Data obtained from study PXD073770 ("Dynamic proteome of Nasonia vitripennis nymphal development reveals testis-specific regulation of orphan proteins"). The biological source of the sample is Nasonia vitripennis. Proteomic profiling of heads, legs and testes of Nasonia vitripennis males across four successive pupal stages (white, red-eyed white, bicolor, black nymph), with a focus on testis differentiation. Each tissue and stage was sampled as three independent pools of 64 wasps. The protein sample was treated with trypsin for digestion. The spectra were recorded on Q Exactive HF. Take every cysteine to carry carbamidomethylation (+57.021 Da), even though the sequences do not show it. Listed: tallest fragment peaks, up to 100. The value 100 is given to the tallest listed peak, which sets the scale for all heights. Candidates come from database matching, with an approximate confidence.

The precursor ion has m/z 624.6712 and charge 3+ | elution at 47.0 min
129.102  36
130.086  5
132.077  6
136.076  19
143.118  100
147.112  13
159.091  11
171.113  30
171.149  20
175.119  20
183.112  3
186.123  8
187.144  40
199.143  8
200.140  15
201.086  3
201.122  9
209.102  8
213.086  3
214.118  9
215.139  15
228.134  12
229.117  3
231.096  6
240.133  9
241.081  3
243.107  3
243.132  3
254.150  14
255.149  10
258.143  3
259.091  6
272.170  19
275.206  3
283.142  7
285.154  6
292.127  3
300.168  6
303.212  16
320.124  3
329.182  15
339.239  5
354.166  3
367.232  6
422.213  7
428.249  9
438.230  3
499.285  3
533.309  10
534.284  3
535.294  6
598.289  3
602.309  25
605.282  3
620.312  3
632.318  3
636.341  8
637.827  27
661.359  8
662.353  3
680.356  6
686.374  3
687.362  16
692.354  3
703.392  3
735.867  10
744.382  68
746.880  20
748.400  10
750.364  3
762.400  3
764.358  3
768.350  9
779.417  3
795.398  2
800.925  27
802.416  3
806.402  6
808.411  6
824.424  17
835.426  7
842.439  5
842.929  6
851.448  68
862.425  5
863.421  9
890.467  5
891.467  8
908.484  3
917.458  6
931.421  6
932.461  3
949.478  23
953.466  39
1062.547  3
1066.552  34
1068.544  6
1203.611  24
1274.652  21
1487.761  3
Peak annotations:
  175.12 y1+
  303.21 y2+
  533.31 y4+
  661.36 y5+
  824.42 y6+
  953.47 y7+
  1066.55 y8+
  1203.61 y9+
  602.31 y9++
  1274.65 y10+
  637.83 y10++
  687.36 y11++
  1487.76 y12+
  744.38 y12++
  800.93 y13++
  534.28 y13+++
  851.45 y14++
  171.11 b2+
  499.29 b5+
  735.87 y12-NH3++
  842.44 y14-H2O++
  842.93 y14-NH3++
  254.15 b3-H2O+
  367.23 b4-H2O+
  143.12 a2+
  186.12 NV-CO internal
  187.14 IT-CO internal
  200.14 IN-CO internal
  209.10 AH internal
  213.09 TE-H2O internal
  214.12 NV internal
  215.14 IT internal
  228.13 IN internal
  231.10 TE internal
  240.13 EK-H2O internal
  243.13 IE internal
  258.14 EK internal
  285.15 NVA internal
  292.13 YQ internal
  329.18 TIN internal
  422.21 NVAH internal
  428.25 TINV internal
  136.08 immonium Y
Matches:
* GITINVAHIEYQTEKR [confident]
Modifications: none; Elemental formula: C82H134N24O26; Error: +0.9 ppm; Matched intensity: 67%; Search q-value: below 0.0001; Protein match: Elongation factor Tu (100121273, A0A7M7H1V9); Organism: Nasonia vitripennis; Precursor neutral mass: 1870.992 Da; Order not shown by the fragments: G1-I2, T13-E14